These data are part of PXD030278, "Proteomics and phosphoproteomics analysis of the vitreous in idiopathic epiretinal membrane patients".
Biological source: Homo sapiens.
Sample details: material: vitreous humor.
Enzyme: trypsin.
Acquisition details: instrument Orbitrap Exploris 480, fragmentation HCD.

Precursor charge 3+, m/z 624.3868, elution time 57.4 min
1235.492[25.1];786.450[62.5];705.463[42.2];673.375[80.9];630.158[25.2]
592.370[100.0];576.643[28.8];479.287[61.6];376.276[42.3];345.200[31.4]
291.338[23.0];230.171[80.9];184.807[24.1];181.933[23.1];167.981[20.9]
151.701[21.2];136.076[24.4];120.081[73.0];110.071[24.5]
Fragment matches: whole tag (230.171); b1 (345.200); y1 (376.276); y2 (479.287); y3 (592.370); b5 (673.375); y4 (705.463); b6 (786.450)
Peptide: [+229.1629]-DIASGLIGPLIICK[+229.1629] (prob. 99%)
PTMs: a TMT 6/10/11-plex tag on the N-terminus and a TMT 6/10/11-plex tag on K14
Formula: C80[13C]8H153N17[15N]2O22S
Precursor error: +1.0 ppm
Share of listed intensity explained: 62%
Bonds covered: 7 of 13
Protein match: Ceruloplasmin (CP, P00450)
Position in protein: 188-201
Species: Homo sapiens